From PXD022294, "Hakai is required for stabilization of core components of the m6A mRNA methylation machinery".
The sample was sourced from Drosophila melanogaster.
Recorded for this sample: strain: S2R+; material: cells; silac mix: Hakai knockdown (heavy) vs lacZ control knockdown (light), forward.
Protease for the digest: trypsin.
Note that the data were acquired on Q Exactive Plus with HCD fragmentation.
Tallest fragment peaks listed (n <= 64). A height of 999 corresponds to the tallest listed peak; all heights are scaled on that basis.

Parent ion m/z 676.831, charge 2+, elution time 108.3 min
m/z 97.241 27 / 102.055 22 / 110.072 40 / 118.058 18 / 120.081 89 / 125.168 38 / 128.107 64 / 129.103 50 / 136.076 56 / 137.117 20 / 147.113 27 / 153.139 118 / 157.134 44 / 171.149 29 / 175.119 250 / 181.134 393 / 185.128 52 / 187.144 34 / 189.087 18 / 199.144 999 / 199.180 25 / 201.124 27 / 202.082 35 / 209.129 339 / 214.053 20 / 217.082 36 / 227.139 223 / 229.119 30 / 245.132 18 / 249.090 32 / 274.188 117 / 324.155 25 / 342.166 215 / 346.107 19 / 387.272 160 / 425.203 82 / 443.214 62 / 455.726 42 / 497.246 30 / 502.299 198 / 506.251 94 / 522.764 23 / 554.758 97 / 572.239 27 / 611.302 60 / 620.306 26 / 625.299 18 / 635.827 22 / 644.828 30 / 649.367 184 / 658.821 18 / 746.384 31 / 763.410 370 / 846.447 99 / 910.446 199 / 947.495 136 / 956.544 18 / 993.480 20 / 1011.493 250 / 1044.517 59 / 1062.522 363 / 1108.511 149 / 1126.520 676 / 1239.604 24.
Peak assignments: 199.14 [a2], 1126.52 [y9], 763.41 [y6], 1062.52 [y9-CH4SO], 209.13 [b2-H2O], 1011.49 [y8], 175.12 [y1], 227.14 [b2], 342.17 [b3], 910.45 [y7], 502.30 [y4], 649.37 [y5], 387.27 [y3], 1108.51 [y9-H2O], 947.50 [y8-CH4SO], 274.19 [y2], 846.45 [y7-CH4SO], 554.76 [y9-H2O(2+)], 506.25 [y8(2+)], 120.08 [F immonium], 425.20 [b4-H2O], 443.21 [b4], 611.30 [y10-H2O(2+)], 455.73 [y7(2+)], 217.08 [int DT], 249.09 [int TM(ox)], 746.38 [y6-NH3], 497.25 [y8-H2O(2+)], 229.12 [int LD], 644.83 [precursor-CH4SO(2+)], 572.24 [b5-H2O], 201.12 [int LD-CO], 620.31 [y10(2+)], 324.16 [b3-H2O], 1239.60 [y10], 993.48 [y8-H2O], 189.09 [int DT-CO]
Assignment: (ac)-ALDTM(ox)NFDLVR
How sure: 80%
Could also be: nothing close